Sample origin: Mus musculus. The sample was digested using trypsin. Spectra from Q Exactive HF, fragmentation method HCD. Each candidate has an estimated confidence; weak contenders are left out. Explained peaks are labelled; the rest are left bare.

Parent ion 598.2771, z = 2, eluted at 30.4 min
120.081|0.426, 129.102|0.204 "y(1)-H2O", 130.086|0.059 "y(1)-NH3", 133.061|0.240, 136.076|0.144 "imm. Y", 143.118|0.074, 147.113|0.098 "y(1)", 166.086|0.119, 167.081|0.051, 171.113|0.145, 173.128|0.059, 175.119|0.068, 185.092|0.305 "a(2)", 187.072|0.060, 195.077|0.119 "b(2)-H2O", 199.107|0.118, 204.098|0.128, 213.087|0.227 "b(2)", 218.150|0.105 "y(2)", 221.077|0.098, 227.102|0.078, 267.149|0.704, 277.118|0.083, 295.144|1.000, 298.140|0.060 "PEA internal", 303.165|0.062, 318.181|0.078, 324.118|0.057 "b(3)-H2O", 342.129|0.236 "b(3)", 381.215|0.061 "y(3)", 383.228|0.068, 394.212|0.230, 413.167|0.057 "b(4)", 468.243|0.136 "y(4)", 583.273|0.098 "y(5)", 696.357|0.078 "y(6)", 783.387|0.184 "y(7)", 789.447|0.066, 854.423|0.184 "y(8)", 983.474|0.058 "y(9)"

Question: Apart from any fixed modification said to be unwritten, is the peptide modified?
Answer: No, none.

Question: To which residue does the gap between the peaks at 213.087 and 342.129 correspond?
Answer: Gap 129.042: glutamate (E), residue mass 129.043.

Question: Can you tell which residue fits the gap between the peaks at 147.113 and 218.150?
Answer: That is a gap of 71.037, so it matches alanine (A) (residue mass 71.037).

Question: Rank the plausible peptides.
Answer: DPEASIDSYAK
Certainty: firm, 99%

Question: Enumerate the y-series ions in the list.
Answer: y1, y2, y3, y4, y5, y6, y7, y8 and y9.

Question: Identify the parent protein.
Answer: Carnitine O-palmitoyltransferase 1, liver isoform (Cpt1a, P97742), residues 431 to 441.

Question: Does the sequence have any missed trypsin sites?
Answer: The peptide contains none.